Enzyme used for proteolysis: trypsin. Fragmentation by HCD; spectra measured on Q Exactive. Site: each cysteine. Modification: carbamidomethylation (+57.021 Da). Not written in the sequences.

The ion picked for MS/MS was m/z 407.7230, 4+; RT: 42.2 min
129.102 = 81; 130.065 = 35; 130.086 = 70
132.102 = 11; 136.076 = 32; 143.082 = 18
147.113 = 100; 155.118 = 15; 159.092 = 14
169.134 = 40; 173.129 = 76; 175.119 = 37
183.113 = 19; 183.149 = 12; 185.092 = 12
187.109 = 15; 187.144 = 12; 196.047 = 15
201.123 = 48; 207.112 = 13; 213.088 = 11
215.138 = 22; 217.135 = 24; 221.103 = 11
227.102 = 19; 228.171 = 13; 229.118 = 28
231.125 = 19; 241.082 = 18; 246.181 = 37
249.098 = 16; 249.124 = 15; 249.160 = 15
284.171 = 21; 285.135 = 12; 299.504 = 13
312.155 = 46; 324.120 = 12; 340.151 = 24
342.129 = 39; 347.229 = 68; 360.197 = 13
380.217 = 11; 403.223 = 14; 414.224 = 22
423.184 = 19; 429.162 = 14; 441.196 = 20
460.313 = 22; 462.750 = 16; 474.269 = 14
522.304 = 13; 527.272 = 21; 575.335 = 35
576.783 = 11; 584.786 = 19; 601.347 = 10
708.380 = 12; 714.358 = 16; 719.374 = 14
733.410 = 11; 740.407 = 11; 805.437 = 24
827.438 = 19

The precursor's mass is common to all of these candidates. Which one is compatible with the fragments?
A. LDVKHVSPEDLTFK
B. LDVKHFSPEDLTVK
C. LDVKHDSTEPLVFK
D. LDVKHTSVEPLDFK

The answer is B. Matched b and y ions per candidate: 2 for A, 12 for B, 3 for C and 2 for D.

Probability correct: 99%
Peak annotations: 147.113 is y1 | 246.181 is y2 | 347.229 is y3 | 460.313 is y4 | 575.335 is y5 | 229.118 is b2 | 740.407 is b6 | 827.438 is b7 | 414.224 is b7²⁺ | 462.750 is b8²⁺ | 527.272 is b9²⁺ | 584.786 is b10²⁺ | 129.102 is y1-H2O | 130.086 is y1-NH3 | 228.171 is y2-H2O | 201.123 is a2 | 403.223 is prec-H2O⁴⁺ | 324.120 is int PED-H2O | 342.129 is int PED | 429.162 is int SPED